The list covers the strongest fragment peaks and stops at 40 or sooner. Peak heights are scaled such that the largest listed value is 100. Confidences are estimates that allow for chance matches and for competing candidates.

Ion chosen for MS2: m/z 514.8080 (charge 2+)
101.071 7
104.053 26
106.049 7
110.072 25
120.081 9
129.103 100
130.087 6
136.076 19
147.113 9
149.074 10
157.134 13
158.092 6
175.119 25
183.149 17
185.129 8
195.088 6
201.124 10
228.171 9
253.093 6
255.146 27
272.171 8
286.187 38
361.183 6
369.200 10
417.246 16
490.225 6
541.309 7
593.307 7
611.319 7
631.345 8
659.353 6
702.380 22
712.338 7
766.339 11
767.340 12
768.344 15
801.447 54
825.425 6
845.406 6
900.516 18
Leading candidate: KVVAVDRIE (prob. 99%)
PTMs: none
Explained intensity: 21%
Cleavages seen: 5 of 8
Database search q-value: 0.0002
Protein match: UDP-N-acetylglucosamine diphosphorylase (NCU02109, Q7SDM4)
Protein's organism: Neurospora crassa
Precursor neutral mass: 1027.601 Da
Peaks accounted for: 417.25 -> y3; 631.35 -> y5; 702.38 -> y6; 801.45 -> y7; 900.52 -> y8; 228.17 -> b2

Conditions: The sample was sourced from Neurospora crassa. Recorded for this sample: strain: FGSC 2489; genotype: wild type; medium: Vogel's salts, pre-grown on 2% sucrose; treatment: D-galacturonic acid + L-rhamnose; dose: 1 mM each; time: 2 minute. The protease used was trypsin. MS instrument: Q Exactive.